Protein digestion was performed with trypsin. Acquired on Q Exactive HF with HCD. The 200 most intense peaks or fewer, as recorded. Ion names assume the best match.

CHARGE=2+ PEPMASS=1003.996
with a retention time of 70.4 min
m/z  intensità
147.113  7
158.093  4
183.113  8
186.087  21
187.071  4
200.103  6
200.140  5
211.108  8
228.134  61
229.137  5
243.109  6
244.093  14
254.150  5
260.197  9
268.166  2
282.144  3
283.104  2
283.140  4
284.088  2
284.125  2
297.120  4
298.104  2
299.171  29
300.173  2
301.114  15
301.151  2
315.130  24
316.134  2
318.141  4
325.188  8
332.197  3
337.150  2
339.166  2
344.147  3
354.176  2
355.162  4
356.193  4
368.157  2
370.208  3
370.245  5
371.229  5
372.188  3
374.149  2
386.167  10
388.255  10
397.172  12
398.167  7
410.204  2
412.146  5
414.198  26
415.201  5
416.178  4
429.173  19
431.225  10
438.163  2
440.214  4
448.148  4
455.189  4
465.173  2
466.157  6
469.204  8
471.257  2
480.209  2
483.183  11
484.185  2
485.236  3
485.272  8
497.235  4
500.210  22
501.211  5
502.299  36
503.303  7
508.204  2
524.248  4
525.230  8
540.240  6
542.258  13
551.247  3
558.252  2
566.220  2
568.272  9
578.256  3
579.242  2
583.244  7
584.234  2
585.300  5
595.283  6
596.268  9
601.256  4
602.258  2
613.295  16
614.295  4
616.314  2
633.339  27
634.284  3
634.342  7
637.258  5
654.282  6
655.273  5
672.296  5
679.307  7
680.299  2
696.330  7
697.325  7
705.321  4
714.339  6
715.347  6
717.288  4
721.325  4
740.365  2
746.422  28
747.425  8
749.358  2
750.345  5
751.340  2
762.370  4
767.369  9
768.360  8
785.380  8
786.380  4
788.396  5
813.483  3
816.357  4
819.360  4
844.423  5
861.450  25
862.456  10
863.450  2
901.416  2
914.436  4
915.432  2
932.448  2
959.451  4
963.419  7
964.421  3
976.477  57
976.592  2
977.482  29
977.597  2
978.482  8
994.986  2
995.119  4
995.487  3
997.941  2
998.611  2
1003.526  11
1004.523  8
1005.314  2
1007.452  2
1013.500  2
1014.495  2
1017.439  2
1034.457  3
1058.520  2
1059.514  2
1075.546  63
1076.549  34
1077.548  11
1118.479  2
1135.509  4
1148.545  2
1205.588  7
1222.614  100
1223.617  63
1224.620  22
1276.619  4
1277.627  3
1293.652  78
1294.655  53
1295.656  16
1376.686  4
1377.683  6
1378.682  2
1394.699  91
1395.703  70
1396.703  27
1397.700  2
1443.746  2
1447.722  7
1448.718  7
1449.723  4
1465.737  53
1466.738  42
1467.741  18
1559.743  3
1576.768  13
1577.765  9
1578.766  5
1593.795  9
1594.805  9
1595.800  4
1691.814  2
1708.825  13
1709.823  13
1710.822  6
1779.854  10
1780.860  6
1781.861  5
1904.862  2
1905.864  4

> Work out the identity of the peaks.
147.113 y1 +K, 260.197 y2 +I, 388.255 y3 +Q, 502.299 y4 +N, 633.339 y5 +M, 746.422 y6 +L, 861.450 y7 +D, 976.477 y8 +D, 1075.546 y9 +V, 1222.614 y10 +F, 1293.652 y11 +A, 1394.699 y12 +T, 1465.737 y13 +A, 1593.795 y14 +Q, 1708.825 y15 +D, 1779.854 y16 +A, 228.134 b2 +IN, 299.171 b3 +A, 414.198 b4 +D, 542.258 b5 +Q, 613.295 b6 +A, 714.339 b7 +T, 785.380 b8 +A, 932.448 b9 +F, 370.245 y3-H2O, 371.229 y3-NH3, 485.272 y4-NH3, 616.314 y5-NH3, 844.423 y7-NH3, 959.451 y8-NH3, 1058.520 y9-NH3, 1205.588 y10-NH3, 1276.619 y11-NH3, 1376.686 y12-H2O, 1377.683 y12-NH3, 1447.722 y13-H2O, 1576.768 y14-NH3, 788.396 y14-H2O++, 211.108 b2-NH3, 282.144 b3-NH3, 397.172 b4-NH3, 524.248 b5-H2O, 525.230 b5-NH3, 595.283 b6-H2O, 596.268 b6-NH3, 696.330 b7-H2O, 767.369 b8-H2O, 914.436 b9-H2O, 1013.500 b10-H2O, 1014.495 b10-NH3, 200.140 a2, 585.300 a6, 994.986 parent-H2O++, 995.487 parent-NH3++, 158.093 internal NA-CO, 186.087 internal NA, 187.071 internal AD, 200.103 internal QA, 243.109 internal NQ, 244.093 internal DQ, 283.140 internal QAT-H2O, 301.114 internal NAD, 301.151 internal QAT, 315.130 internal ADQ, 344.147 internal DDL, 356.193 internal NQI, 372.188 internal QATA, 374.149 internal MNQ, 386.167 internal ADQA, 416.178 internal DQAT, 429.173 internal NADQ, 229.137 b2 13C, 300.173 b3 13C, 316.134 internal ADQ 13C, 415.201 b4 13C, 503.303 y4 13C, 614.295 b6 13C, 634.342 y5 13C, 747.425 y6 13C, 786.380 b8 13C, 862.456 y7 13C, 915.432 b9-H2O 13C, 977.482 y8 13C, 978.482 y8 13C2, 1059.514 y9-NH3 13C, 1076.549 y9 13C, 1077.548 y9 13C2, 1223.617 y10 13C, 1224.620 y10 13C2, 1277.627 y11-NH3 13C, 1294.655 y11 13C, 1295.656 y11 13C2, 1378.682 y12-NH3 13C, 1395.703 y12 13C, 1396.703 y12 13C2, 1397.700 y12 13C3, 1448.718 y13-H2O 13C, 1449.723 y13-H2O 13C2, 1466.738 y13 13C, 1467.741 y13 13C2, 1577.765 y14-NH3 13C, 1578.766 y14-NH3 13C2, 1594.805 y14 13C, 1595.800 y14 13C2, 1709.823 y15 13C, 1710.822 y15 13C2, 1780.860 y16 13C, 1781.861 y16 13C2

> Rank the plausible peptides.
- INADQATAFVDDLMNQIK 0.99

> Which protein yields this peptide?
Slr0058 protein (slr0058, Q55149), residues 73 to 90.